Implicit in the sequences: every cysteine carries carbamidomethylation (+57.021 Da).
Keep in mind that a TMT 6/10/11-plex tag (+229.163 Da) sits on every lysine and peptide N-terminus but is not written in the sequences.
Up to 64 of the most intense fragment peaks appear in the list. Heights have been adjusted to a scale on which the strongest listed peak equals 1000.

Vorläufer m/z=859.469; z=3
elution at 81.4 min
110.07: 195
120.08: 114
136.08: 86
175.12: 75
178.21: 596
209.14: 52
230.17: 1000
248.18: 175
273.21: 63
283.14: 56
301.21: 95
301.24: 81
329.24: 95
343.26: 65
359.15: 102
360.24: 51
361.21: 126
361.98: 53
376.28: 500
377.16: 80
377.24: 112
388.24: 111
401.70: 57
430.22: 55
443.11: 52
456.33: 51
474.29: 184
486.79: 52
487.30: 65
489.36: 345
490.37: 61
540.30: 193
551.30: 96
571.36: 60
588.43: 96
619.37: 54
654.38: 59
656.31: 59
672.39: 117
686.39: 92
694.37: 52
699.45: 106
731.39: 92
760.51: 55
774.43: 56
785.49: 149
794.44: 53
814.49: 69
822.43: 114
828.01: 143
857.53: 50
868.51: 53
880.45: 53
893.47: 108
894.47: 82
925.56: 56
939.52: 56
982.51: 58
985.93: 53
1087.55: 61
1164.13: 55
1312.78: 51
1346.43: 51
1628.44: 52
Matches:
  FYPGQAPSLAENFAEHVLK: near certain
Formula: C115[13C]8H184N26[15N]2O32; Share of listed intensity explained: 42%; Cleavages seen: 9 of 18; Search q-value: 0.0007; Order taken from the database: P3-G4, P7-F13, A14-H16
Peak labels:
110.07: imm(H)
120.08: imm(F)
136.08: imm(Y)
230.17: cleaved tag
283.14: int. PGQ
376.28: y1
377.24: b1
489.36: y2
540.30: b2
588.43: y3
694.37: b4
794.44: a5
822.43: b5
893.47: b6
925.56: y6

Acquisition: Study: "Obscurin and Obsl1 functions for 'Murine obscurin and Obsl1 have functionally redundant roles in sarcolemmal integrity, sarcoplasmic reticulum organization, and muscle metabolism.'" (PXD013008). Taxonomy: Mus musculus. Sample details: run type: fraction series; material: tibialis anterior muscle. Proteins were subjected to digestion with trypsin. Instrument = LTQ Orbitrap Elite; fragmentation = HCD.